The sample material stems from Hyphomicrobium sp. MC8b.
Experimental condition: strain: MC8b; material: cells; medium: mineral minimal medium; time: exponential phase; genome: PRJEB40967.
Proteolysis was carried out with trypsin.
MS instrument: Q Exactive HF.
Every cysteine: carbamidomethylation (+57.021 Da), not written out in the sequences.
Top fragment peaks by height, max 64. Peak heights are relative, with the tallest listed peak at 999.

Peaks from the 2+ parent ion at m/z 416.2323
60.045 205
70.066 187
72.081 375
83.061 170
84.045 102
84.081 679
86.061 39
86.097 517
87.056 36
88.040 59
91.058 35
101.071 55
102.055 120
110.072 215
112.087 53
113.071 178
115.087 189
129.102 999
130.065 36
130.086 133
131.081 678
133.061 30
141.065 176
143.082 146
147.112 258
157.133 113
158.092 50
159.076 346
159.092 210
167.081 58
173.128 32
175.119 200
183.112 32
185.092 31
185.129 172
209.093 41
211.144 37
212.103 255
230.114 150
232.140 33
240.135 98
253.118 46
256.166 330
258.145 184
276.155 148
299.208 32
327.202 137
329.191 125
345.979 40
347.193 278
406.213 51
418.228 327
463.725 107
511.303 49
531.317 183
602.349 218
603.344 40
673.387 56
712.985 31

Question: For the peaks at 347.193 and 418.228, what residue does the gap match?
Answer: A gap of 71.035 fits alanine (A), residue mass 71.037.

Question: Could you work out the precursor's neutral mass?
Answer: M = (m/z − 1.00728) × 2 = 830.450 Da.

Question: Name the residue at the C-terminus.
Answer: K, lysine.

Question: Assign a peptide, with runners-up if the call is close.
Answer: ASAALAAEK
Conf.: 99%
Next best: none found

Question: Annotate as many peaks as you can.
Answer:
- 129.102: y1-H2O
- 84.081: K-NH3 immonium
- 131.081: a2
- 86.097: L/I immonium
- 159.076: b2
- 256.166: AAL internal
- 418.228: y4
- 347.193: y3
- 147.112: y1
- 212.103: b3-H2O
- 602.349: y6
- 60.045: S immonium
- 258.145: y2-H2O
- 531.317: y5
- 141.065: b2-H2O
- 230.114: b3
- 276.155: y2
- 327.202: AALA internal
- 130.086: y1-NH3
- 102.055: E immonium
- 84.045: E-H2O immonium
- 673.387: y7

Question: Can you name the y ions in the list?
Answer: y1, y2, y3, y4, y5, y6 and y7.

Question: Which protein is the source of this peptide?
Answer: Vitamin B12-dependent ribonucleotide reductase (SAMN04488557_2751, A0A1I7NQ34, Hyphomicrobium facile), residues 386 to 394 (other genes whose proteins hold it: 1).